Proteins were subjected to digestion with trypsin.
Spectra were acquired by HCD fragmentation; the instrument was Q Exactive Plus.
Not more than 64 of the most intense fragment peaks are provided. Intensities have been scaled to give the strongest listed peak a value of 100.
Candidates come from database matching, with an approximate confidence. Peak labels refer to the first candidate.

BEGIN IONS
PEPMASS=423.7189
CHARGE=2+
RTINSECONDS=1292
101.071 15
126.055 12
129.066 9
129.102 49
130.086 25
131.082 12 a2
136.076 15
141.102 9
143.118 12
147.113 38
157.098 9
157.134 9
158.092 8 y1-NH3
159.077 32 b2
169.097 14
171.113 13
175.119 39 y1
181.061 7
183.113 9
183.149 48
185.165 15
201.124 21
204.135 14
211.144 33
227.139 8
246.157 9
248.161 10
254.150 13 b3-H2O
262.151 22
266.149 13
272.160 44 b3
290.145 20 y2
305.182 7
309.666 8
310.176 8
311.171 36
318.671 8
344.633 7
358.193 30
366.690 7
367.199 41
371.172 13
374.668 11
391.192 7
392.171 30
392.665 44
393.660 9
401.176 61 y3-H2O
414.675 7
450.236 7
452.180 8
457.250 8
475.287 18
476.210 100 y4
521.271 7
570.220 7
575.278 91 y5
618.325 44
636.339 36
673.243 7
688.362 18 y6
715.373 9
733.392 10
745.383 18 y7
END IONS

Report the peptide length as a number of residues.
A total of 8 residues.

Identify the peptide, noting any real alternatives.
1) TGLVGEDR 0.99

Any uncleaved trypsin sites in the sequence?
None were missed.

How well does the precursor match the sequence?
Taking 423.7194 as the calculated m/z, the error equals -1.2 ppm.